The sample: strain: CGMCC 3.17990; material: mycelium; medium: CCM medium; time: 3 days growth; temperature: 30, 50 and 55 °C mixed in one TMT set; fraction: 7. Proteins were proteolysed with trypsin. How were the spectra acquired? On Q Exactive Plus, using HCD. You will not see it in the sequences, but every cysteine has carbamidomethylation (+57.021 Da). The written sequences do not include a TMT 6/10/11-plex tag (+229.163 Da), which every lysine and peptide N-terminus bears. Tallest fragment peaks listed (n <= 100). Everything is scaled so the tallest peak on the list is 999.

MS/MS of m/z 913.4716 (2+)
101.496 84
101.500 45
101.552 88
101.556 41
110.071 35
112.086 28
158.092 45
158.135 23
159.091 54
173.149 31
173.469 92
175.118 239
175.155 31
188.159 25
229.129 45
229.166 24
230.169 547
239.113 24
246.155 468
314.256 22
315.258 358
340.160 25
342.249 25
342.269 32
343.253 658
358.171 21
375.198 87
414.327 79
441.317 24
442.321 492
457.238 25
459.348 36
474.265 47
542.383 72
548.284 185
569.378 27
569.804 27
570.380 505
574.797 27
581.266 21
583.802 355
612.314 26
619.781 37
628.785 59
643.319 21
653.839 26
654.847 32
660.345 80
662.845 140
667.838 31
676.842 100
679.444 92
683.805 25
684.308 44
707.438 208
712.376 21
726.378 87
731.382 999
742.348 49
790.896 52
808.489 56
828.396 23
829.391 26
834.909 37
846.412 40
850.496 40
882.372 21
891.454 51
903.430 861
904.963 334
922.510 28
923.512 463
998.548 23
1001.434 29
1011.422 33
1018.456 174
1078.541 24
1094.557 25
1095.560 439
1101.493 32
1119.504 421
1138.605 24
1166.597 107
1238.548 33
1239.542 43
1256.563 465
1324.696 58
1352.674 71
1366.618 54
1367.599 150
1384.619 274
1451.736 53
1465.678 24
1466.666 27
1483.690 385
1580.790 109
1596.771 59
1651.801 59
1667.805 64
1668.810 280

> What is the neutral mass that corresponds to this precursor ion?
The value is 1824.929 Da, the product of (m/z − 1.00728) and 2.

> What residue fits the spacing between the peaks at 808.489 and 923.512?
A difference of 115.023 is observed; it matches asparagine (N) with deamidation, residue mass 115.027.

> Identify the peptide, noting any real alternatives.
1) IVQHTN[+0.9840]GDAWVEAR (prob. 0.99)

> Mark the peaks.
imm. H: 110.071
imm. R-NH3: 112.086
y1-NH3: 158.092
imm. W: 159.091
y1: 175.118
y2-NH3: 229.129
cleaved tag: 230.169
internal HT: 239.113
y2: 246.155
a1: 315.258
b1: 343.253
y3-NH3: 358.171
y3: 375.198
a2: 414.327
b2: 442.321
y4-NH3: 457.238
y4: 474.265
a3: 542.383
b8++: 548.284
b3: 570.380
b9-H2O++: 574.797
b9++: 583.802
y11-H2O++: 619.781
y11++: 628.785
y5-NH3: 643.319
y5: 660.345
b10-H2O++: 667.838
b10++: 676.842
a4: 679.444
y12-H2O++: 683.805
b4: 707.438
b11++: 726.378
y6: 731.382
y13++: 742.348
b12++: 790.896
b5: 808.489
y7-H2O: 828.396
y7: 846.412
y8: 903.430
parent-NH3++: 904.963
b6: 923.512
y9-NH3: 1001.434
y9: 1018.456
b8-NH3: 1078.541
b8: 1095.560
y10-H2O: 1101.493
y10: 1119.504
a9: 1138.605
b9: 1166.597
y11-H2O: 1238.548
y11-NH3: 1239.542
y11: 1256.563
b10: 1352.674
y12-H2O: 1366.618
y12-NH3: 1367.599
y12: 1384.619
b11: 1451.736
y13-H2O: 1465.678
y13-NH3: 1466.666
y13: 1483.690
b12: 1580.790

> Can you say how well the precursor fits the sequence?
Referenced to the computed m/z of 913.4734, the error is -1.9 ppm.

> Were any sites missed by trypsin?
No, none.

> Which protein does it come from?
Iron-sulfur cluster biogenesis chaperone, mitochondrial (CTHT_0033740, G0S5V3, Chaetomium thermophilum), residues 132 to 145.